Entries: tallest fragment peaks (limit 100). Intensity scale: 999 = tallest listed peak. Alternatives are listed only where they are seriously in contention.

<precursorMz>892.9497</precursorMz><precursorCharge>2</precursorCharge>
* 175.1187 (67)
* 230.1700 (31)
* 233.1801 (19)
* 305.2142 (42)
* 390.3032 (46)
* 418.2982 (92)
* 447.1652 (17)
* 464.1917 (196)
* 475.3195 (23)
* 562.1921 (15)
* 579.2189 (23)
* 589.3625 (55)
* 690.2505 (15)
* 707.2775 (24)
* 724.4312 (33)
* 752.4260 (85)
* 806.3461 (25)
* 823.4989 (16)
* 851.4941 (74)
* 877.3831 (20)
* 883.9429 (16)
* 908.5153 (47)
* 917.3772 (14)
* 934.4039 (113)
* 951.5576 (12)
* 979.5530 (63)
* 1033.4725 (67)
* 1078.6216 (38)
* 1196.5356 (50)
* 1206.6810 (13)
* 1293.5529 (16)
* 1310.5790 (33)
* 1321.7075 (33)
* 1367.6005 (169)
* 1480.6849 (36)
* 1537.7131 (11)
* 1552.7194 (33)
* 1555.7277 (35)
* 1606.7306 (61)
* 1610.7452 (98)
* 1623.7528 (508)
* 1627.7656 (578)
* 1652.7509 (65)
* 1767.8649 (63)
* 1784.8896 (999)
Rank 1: [+304.2071]-LGNYVGAVQDC[+57.0215]ER
Posterior probability: 99%
Alternative assignments: -
Modified residues: a TMTpro tag on the N-terminus and carbamidomethylation on C11; Chemical formula: C69[13C]7H122N20[15N]2O25S; Mass error: +0.0 ppm; Explained intensity: 62%; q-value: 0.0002; Taxon: Rattus norvegicus; Measured neutral mass: 1783.885 Da; Order not shown by the fragments: C11-E12
Annotated peaks:
1784.8896: precursor
464.1917: y(3)
1367.6005: y(12)
934.4039: y(8)
418.2982: b(1)
752.4260: b(4)
851.4941: b(5)
175.1187: y(1)
1033.4725: y(9)
979.5530: b(7)
589.3625: b(3)
1196.5356: y(10)
908.5153: b(6)
390.3032: a(1)
305.2142: intact tag
1078.6216: b(8)
1310.5790: y(11)
1321.7075: b(10)
724.4312: a(4)
806.3461: y(6)
707.2775: y(5)
579.2189: y(4)
475.3195: b(2)
877.3831: y(7)
447.1652: y(3)-NH3
883.9429: precursor-H2O(2+)
823.4989: a(5)
1293.5529: y(11)-NH3
690.2505: y(5)-NH3
562.1921: y(4)-NH3
917.3772: y(8)-NH3
1206.6810: b(9)
951.5576: a(7)

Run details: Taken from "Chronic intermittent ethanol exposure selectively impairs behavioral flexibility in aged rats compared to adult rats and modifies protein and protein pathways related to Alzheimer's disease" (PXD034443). The sample under study is from Rattus norvegicus. Recorded for this sample: material: hippocampus; time: aged (70 weeks old at start); tmt mix: ethanol gavage and water gavage rats; fraction: 1. The proteins underwent trypsin digestion. Acquisition instrument: Q Exactive HF.